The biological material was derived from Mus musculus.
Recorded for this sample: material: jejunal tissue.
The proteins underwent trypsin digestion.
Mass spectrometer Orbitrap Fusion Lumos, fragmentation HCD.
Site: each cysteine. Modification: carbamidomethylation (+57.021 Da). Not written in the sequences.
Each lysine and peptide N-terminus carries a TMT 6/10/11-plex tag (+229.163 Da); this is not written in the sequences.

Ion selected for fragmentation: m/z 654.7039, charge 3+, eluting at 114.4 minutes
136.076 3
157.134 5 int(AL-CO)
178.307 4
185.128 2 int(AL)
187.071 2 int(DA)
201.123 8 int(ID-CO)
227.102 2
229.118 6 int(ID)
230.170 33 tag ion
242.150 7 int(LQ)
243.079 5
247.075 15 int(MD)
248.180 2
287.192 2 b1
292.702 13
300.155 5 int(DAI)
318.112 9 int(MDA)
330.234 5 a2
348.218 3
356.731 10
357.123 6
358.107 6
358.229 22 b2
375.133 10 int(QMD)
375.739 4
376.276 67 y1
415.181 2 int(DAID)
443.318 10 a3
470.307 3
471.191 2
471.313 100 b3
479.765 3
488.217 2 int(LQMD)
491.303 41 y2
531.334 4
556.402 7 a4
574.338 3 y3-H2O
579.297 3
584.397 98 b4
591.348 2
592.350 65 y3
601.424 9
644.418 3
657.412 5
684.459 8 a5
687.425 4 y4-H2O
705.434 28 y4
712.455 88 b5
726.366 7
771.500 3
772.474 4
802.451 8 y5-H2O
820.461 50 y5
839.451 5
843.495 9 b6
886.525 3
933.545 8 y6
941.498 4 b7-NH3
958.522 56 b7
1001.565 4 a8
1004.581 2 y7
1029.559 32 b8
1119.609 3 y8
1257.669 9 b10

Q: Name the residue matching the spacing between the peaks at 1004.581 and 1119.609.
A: Gap 115.028: aspartate (D), residue mass 115.027.

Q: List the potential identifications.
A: GALLQMDAIDLTDK, 0.99

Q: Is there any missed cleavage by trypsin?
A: Missed cleavages: none.

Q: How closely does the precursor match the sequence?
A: The mass error is -0.5 ppm, as the calculated m/z is 654.7042.